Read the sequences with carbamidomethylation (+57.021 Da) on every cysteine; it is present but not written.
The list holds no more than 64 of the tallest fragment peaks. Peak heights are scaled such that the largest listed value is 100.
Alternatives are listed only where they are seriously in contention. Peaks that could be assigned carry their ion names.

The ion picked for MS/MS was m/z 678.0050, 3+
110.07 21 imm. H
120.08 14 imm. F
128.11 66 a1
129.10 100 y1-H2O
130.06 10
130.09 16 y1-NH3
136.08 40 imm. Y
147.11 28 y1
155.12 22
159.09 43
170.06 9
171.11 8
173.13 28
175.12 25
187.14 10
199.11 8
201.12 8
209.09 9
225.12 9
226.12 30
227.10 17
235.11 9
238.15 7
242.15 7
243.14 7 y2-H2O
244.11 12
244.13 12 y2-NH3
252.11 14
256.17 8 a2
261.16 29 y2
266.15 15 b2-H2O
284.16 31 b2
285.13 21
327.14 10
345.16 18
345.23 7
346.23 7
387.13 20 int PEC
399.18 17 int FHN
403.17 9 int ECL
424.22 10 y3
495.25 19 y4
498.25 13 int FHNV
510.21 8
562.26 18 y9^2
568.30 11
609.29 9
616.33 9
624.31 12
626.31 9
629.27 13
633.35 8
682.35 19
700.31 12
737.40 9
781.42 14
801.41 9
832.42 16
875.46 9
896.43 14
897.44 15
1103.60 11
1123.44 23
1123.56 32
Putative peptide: [Acetyl]-LQFHNVKPECLEAYNK (99%)
Mods: acetylation on the N-terminus
Molecular formula: C91H138N24O27S
Calculated mass: 2030.9884 Da
Source protein: Protein NipSnap homolog 2 (NIPSNAP2, O75323)
Observed mass: 2030.993 Da

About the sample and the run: Sample from Homo sapiens. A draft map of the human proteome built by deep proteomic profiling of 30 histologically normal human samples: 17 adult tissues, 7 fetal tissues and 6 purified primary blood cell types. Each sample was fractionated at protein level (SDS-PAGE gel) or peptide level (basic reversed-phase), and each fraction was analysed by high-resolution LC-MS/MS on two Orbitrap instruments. Sample conditions: clinical group: histologically normal; time: adult; material: adrenal gland; extract: SDS-PAGE gel protein fractionation; method: gel fractionation, LTQ Orbitrap Elite; fraction: 19. The protein sample was treated with trypsin for digestion. Fragmentation = HCD.